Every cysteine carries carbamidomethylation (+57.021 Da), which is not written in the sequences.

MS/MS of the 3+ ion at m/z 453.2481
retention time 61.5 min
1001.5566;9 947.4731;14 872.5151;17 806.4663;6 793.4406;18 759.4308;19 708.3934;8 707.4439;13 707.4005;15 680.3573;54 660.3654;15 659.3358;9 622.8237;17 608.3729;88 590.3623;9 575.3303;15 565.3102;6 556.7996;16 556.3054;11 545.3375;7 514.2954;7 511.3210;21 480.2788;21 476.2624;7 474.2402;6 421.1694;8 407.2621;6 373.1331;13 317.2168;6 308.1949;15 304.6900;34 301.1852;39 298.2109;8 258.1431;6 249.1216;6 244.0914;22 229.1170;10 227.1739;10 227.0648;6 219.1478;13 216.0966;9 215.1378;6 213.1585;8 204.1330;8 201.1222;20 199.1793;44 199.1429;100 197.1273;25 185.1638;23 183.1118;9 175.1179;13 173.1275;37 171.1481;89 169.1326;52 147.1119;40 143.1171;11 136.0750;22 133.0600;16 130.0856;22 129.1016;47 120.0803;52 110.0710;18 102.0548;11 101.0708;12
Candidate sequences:
#1 IDQELVDRIEK [99%]
Elemental formula: C58H100N16O21 | Theoretical neutral mass: 1356.7249 Da | Precursor mass error: -1.8 ppm | Explained intensity: 26% | Cleavages seen: 8 of 10 | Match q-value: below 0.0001 | Source protein: Tryptophan--tRNA ligase, cytoplasmic (WARS1, A0A671TUY3) | Position in protein: 118-128 | Measured neutral mass: 1356.722 Da | Order not fixed by the main ion series: R8-E10
Labelled peaks:
147.1119	y1
545.3375	y4
660.3654	y5
759.4308	y6
872.5151	y7
1001.5566	y8
565.3102	y9(2+)
622.8237	y10(2+)
229.1170	b2
129.1016	y1-H2O
130.0856	y1-NH3
258.1431	y2-H2O
556.3054	y9-H2O(2+)
556.7996	y9-NH3(2+)
680.3573	b6-H2O
201.1222	a2
373.1331	DQE internal
101.0708	imm Q
102.0548	imm E
Looks chimeric with: VVVPPLPGK, 2+, precursor 453.29. Ions: b2 199.1429, y2 204.1330, b3 298.2109, y3 301.1852, y5 511.3210, y6 608.3729, y7 707.4439

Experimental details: Sampled organism(s): Sparus aurata. Conditions of this sample: material: skin mucus; treatment: hypoxia. Proteolysis was carried out with trypsin. Instrument used: Q Exactive.